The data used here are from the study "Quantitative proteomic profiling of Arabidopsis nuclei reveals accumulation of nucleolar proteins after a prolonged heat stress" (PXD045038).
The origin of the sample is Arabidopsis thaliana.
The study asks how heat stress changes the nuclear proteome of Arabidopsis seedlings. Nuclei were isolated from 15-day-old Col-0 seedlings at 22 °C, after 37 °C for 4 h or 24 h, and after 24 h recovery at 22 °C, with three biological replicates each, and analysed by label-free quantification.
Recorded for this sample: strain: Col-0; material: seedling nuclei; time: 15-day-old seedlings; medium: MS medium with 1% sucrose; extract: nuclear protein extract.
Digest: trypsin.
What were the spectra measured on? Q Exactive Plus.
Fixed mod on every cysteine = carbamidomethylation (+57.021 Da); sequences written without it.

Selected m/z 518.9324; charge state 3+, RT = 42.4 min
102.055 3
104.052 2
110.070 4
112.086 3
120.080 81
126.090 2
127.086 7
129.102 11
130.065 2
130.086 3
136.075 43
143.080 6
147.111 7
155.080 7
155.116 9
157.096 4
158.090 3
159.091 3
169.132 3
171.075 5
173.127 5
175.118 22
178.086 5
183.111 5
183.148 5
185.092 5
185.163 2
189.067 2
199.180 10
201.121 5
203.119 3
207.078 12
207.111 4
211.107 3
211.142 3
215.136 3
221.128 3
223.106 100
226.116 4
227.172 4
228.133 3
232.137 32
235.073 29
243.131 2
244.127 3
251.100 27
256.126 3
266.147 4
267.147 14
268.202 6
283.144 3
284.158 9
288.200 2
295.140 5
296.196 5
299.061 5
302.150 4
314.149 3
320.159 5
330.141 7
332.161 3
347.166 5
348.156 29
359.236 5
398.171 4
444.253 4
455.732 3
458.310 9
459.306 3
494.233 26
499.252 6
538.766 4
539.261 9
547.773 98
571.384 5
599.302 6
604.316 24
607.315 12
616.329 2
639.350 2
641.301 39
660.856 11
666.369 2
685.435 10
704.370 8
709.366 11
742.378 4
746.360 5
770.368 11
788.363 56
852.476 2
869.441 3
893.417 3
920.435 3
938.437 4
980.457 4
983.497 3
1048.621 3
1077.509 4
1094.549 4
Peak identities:
175.118	y1 +R
616.329	y5
455.732	y7++ +FF
499.252	y8++ +S
1094.549	y9 +P
547.773	y9++
604.316	y10++ +I
660.856	y11++ +L
704.370	y12++ +S
235.073	b2 +M(+15.99)S
348.156	b3 +L
158.090	y1-NH3
599.302	y5-NH3
746.360	y6-NH3
893.417	y7-NH3
980.457	y8-NH3
1077.509	y9-NH3
538.766	y9-H2O++
539.261	y9-NH3++
171.075	b2-CH4SO
284.158	b3-CH4SO
330.141	b3-H2O
207.078	a2
320.159	a3
314.149	internal-PSF-H2O
332.161	internal-PSF
104.052	immonium M
112.086	immonium R-NH3
120.080	immonium F
Peptide call: M(+15.99)SLIPSFFGNNRR
Match confidence: confident, 99%
PTMs: oxidation on M1
Formula: C68H107N21O19S
Precursor error: -1.2 ppm
Bonds covered: 8 of 12
Precursor neutral mass: 1553.775 Da
Stretches of unproven order: G9-R12
Apparently also in the isolation window: RSSLYYVNLVAIR (3+, m/z 518.63): y2 288.200, y3 359.236, b4 444.253, y5 571.384, b5 607.315, y6 685.435, b7 869.441